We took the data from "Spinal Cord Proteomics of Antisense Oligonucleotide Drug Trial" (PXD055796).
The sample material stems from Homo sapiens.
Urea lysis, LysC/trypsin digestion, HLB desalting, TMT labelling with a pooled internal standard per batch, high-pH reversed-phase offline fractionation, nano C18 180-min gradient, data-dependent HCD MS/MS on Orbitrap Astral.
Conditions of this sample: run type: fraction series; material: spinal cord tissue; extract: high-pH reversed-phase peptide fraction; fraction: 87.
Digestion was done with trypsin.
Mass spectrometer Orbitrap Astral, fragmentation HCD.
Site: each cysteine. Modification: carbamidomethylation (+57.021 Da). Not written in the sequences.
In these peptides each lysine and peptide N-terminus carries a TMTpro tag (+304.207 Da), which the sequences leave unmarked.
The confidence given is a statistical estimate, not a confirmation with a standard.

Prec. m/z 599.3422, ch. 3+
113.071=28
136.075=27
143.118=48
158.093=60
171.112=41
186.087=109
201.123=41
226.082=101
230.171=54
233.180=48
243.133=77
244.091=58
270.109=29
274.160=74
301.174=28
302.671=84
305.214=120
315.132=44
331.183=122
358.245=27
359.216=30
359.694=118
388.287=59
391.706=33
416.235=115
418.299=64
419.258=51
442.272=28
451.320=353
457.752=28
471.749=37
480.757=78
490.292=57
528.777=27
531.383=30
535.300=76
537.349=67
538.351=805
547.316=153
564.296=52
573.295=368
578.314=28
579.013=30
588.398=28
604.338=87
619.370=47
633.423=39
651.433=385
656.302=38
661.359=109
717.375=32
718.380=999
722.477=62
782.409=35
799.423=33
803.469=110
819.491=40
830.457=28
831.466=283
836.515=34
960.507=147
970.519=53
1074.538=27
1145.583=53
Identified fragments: y1+ +K (451.320), y2+ +S (538.351), y3+ +L (651.433), y4+ +A (722.477), y5+ +N (836.515), b1+ +N (419.258), b2+ +A (490.292), b3+ +G (547.316), b4+ +G (604.338), b5+ +G (661.359), b6+ +G (718.380), b7+ +L (831.466), b8+ +E (960.507), b10+ +NA (1145.583), y3-H2O+ (633.423), y5-NH3+ (819.491), a7+ (803.469), internal GL-CO (143.118), internal NA-CO (158.093), internal GL (171.112), internal NA (186.087), internal LS (201.123), internal EN-H2O (226.082), internal LE (243.133), internal EN (244.091), internal ENA (315.132), whole tag (305.214)
Possible identities:
* NAGGGGLENALSK	0.99
PTMs: only the fixed ones | Precursor mass error: -2.1 ppm | Share of listed intensity explained: 68% | Backbone bonds with an ion: 12 of 12 | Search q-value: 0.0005 | Protein: Immunity-related GTPase family Q protein (IRGQ, Q8WZA9) | Location: 356-368 | Taxon: Homo sapiens | Measured neutral mass: 1795.005 Da | Order not fixed by the main ion series: none